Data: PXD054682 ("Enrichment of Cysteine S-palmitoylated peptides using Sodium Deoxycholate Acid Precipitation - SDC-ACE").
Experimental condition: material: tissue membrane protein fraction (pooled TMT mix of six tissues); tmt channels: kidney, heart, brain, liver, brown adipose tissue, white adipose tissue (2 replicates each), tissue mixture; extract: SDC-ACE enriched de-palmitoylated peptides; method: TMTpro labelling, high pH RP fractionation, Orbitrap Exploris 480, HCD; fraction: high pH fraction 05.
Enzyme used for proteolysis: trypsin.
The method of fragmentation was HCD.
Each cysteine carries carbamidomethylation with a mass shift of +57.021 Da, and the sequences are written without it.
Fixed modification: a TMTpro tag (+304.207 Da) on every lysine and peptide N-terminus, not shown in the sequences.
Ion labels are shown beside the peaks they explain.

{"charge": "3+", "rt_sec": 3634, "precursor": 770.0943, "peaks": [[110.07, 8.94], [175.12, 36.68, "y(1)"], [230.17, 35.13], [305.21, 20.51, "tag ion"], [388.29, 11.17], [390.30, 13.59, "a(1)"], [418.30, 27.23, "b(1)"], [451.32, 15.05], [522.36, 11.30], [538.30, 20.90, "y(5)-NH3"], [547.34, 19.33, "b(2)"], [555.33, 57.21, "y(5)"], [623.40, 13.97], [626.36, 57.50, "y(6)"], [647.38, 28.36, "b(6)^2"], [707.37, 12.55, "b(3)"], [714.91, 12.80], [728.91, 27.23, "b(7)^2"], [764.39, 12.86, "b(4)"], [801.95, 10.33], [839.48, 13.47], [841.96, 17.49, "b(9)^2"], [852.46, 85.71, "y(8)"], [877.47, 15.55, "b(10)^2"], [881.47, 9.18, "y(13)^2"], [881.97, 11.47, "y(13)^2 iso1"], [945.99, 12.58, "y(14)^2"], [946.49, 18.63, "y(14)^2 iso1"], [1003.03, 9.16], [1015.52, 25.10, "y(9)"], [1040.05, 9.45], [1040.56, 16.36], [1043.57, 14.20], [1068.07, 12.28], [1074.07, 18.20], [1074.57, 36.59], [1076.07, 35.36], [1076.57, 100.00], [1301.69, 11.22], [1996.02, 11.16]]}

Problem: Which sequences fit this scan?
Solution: IECGPKYPEAPPSVR [99%]